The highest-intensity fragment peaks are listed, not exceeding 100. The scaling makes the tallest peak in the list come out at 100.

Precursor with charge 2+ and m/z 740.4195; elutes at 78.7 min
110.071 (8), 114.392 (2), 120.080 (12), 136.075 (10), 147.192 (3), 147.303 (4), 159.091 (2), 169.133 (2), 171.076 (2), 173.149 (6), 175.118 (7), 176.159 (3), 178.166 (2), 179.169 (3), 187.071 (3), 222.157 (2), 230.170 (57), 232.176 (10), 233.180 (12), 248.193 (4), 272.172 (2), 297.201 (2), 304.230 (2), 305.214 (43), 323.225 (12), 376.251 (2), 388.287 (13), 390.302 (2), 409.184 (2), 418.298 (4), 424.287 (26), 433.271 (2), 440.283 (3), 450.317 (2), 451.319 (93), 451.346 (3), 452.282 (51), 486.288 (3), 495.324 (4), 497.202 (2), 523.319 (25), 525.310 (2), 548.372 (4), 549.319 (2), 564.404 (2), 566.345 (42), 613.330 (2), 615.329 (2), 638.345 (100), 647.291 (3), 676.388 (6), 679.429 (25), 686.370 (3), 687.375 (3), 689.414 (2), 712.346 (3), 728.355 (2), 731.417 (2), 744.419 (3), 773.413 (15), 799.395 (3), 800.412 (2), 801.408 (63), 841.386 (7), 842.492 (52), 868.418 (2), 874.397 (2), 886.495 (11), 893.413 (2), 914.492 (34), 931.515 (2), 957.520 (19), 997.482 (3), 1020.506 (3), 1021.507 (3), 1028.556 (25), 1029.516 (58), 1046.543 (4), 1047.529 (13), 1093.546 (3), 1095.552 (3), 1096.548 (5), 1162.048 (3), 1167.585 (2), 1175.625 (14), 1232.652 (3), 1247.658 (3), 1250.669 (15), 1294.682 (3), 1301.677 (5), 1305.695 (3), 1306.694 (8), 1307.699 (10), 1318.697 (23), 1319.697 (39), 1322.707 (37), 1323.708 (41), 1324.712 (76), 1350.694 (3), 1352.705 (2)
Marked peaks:
120.080	immonium F
136.075	immonium Y
187.071	internal-AN[Deamidated]
305.214	whole tag
424.287	a1
451.319	y1
452.282	b1
495.324	a2
523.319	b2
549.319	y2-NH3
566.345	y2
638.345	b3
679.429	y3
731.417	precursor-H2O++
773.413	a4
801.408	b4
842.492	y4
886.495	a5
914.492	b5
957.520	y5
1028.556	y6
1029.516	b6
Peptide call: [TMTpro]-FAN[Deamidated]YIDK[TMTpro]
Estimated confidence: firm
PTMs: a TMTpro tag on the N-terminus, deamidation on N3 and a TMTpro tag on K7
Molecular formula: C57[13C]14H108N10[15N]4O19
Precursor error: -1.5 ppm
Matched intensity: 56%
Backbone bonds with an ion: 6 of 6
Source protein: Vimentin (VIM, P08670)
Residues: 114-120
Measured neutral mass: 1478.824 Da

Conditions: Sample from Homo sapiens. Proteolytic enzyme: trypsin. Instrument: Orbitrap Exploris 480 (fragmentation by HCD).